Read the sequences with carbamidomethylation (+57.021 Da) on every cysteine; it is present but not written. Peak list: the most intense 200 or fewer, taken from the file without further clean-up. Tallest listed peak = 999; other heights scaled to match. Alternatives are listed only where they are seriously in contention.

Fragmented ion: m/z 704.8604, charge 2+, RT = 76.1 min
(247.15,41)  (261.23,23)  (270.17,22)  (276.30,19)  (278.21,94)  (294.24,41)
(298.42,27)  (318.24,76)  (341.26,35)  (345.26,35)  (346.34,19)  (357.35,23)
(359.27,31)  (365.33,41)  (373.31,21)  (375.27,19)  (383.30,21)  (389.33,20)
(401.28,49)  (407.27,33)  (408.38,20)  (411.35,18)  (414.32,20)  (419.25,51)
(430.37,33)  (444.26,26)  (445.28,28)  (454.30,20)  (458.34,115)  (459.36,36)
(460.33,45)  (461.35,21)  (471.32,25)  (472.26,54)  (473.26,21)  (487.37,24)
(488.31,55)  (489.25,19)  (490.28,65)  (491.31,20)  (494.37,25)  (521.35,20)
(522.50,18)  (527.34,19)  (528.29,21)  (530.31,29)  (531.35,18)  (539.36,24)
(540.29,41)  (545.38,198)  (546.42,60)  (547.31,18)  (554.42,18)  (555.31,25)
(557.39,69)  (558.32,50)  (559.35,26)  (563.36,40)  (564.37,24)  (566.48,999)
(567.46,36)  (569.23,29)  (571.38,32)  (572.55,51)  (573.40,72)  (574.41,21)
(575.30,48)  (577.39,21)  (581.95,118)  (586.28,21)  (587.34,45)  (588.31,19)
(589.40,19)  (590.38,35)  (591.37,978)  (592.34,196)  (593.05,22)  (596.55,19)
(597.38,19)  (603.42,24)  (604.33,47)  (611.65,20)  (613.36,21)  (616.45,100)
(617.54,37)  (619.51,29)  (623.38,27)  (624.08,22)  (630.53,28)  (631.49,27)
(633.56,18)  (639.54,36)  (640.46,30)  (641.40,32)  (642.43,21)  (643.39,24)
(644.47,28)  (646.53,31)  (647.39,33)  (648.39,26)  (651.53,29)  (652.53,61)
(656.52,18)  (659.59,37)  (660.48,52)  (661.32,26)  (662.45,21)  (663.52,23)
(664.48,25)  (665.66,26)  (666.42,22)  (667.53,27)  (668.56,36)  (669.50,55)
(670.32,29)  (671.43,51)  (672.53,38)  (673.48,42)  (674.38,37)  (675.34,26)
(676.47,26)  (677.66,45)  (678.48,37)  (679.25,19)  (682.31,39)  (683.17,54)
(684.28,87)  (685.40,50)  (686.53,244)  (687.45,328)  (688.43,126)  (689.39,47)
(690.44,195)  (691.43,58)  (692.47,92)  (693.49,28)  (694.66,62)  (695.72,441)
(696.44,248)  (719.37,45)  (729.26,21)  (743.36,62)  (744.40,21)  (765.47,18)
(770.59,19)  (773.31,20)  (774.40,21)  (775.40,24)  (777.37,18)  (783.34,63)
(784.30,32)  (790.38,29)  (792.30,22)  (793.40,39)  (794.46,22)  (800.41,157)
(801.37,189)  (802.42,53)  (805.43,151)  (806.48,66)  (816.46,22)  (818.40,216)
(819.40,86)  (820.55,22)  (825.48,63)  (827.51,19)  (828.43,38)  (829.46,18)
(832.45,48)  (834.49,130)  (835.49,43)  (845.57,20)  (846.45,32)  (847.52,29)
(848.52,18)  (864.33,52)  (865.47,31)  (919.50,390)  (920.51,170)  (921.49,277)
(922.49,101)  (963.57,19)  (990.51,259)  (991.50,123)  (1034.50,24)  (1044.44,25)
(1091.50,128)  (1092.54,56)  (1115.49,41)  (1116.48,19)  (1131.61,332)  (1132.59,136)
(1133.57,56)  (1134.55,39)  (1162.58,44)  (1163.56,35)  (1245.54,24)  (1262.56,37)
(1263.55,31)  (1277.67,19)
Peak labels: 545.38 y5 | 616.45 y6 +A | 834.49 y8 +MS | 921.49 y9 +S | 1131.61 y11 +PI | 566.48 y11 2+ | 278.21 b2 +YN | 488.31 b4 +PI | 575.30 b5 +S | 793.40 b7 +MS | 864.33 b8 +A | 1262.56 b12 | 686.53 y7-NH3 | 471.32 b4-NH3 | 775.40 b7-H2O | 846.45 b8-H2O | 460.33 a4 | 695.72 precursor-H2O 2+ | 489.25 b4 M+1 | 546.42 y5 M+1 | 617.54 y6 M+1 | 794.46 b7 M+1 | 835.49 y8 M+1 | 865.47 b8 M+1 | 922.49 y9 M+1 | 1263.55 b12 M+1
First choice: YNPISMSAPSTLK
Est. probability: 0.99
Other contenders: n/a
Calculated mass: 1407.7068 Da | Cleavages seen: 6 of 12 | Stretches of unproven order: Y1-N2, P3-I4, M6-S7, P9-L12

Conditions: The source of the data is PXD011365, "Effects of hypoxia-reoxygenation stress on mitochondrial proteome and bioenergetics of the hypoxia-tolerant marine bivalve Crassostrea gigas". Sample source (organism): Magallana gigas. Conditions of this sample: material: gill mitochondria; extract: phosphoprotein-enriched mitochondrial proteins. Digest: trypsin. The peptide ions were fragmented by CID. Fragments were measured at unit resolution, so match them within 0.5 m/z.